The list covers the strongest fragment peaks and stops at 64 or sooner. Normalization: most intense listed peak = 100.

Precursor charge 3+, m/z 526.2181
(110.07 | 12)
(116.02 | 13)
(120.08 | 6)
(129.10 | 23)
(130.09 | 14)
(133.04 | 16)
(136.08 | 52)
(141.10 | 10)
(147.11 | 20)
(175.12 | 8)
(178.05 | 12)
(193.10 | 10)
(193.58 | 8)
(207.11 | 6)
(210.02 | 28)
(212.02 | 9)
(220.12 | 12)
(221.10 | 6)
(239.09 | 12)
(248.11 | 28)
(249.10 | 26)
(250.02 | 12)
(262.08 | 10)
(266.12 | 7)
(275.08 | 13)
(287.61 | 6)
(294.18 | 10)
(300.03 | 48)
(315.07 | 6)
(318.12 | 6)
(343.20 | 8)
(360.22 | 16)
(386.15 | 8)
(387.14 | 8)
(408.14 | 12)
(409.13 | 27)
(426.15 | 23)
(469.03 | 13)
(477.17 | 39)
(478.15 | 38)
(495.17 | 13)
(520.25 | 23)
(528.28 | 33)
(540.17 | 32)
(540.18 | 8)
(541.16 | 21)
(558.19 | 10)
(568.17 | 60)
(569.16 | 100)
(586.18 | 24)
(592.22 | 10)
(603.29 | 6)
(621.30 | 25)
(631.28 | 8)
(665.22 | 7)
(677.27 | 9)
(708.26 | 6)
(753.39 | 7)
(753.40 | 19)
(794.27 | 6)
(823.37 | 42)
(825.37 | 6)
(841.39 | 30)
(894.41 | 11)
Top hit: none found
Measured neutral mass: 1575.632 Da

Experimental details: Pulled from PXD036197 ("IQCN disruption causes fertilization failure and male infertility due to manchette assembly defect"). The analysed material came from Mus musculus. Recorded for this sample: strain: C57BL/6J; material: testis; time: 8 weeks of age; extract: calmodulin immunoprecipitation eluate. The digestion used trypsin. Data acquired on Q Exactive HF. The peak lists were processed by MaxQuant, which moves fragments of known charge to their 1+ m/z.